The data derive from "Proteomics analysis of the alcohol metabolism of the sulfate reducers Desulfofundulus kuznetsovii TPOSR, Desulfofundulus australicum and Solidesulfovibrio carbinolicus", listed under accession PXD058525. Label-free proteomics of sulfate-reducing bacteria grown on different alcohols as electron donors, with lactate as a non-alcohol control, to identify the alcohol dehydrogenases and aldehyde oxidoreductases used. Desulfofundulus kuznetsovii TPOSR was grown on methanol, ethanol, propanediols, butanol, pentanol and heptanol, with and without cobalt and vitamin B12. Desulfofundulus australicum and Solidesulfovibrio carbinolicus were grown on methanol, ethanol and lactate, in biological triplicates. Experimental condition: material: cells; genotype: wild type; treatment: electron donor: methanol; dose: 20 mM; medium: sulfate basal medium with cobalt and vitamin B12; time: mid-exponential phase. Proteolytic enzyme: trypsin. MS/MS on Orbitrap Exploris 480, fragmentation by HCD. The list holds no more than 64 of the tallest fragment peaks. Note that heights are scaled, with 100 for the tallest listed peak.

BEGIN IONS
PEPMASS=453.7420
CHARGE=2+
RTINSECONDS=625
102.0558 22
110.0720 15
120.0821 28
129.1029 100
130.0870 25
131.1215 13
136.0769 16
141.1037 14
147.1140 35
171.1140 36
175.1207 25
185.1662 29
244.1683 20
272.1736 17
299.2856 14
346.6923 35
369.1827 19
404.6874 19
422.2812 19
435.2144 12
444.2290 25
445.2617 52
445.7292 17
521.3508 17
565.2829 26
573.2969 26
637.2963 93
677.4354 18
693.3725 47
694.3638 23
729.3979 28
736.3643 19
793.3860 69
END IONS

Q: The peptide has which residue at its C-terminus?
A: Lysine, written K.

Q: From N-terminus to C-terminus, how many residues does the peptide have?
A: 9 residues long.

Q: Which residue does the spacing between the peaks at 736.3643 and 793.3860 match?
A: Spacing 57.0217 -> glycine (G), residue mass 57.0215.

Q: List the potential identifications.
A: LGVGTM[Oxidation]ANK - 99%

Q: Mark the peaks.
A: 129.1029 = y1-H2O, 130.0870 = y1-NH3, 147.1140 = y1, 171.1140 = b2, 573.2969 = y6-CH4SO, 637.2963 = y6, 736.3643 = y7, 793.3860 = y8